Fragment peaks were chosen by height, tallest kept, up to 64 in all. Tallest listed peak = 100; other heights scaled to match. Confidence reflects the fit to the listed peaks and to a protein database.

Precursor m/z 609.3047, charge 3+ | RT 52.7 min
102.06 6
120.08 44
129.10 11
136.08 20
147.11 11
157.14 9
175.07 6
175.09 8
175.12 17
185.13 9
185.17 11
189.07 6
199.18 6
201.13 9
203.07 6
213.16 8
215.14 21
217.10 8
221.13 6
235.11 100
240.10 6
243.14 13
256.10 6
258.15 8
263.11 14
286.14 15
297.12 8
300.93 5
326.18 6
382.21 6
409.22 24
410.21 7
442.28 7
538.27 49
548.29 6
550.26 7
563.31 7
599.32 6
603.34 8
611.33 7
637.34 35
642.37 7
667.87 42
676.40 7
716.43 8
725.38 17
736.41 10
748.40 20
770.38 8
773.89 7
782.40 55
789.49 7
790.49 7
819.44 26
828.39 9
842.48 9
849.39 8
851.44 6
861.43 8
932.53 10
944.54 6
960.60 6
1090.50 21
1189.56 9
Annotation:
mz,ion
102.06,imm(E)
120.08,imm(F)
136.08,imm(Y)
175.12,y1
235.11,a2
263.11,b2
409.22,y3
538.27,y4
611.33,y10^2+
637.34,y5
667.87,y11^2+
725.38,y12^2+
736.41,y6
773.89,y13-NH3^2+
782.40,y13^2+
851.44,y7
1090.50,b9
1189.56,b10
Best match: DFNDLRVDDVVEAYR
Match confidence: 99%
Modified residues: none
Precursor error: +15.3 ppm
Explained intensity: 55%
Cleavages seen: 10 of 14
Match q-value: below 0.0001
Taxon: Carnobacterium divergens
Measured neutral mass: 1824.892 Da
Order not fixed by the main ion series: D1-F2, R6-D8, A13-Y14

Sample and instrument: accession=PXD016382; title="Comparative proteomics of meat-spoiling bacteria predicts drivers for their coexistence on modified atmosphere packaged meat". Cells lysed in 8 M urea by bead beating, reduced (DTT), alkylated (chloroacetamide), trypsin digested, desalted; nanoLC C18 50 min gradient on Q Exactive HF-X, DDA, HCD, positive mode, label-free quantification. Conditions of this sample: material: bacterial cells; medium: meat simulation medium; time: exponential growth phase. Proteins were digested with trypsin. MS/MS on Q Exactive HF-X, fragmentation by HCD.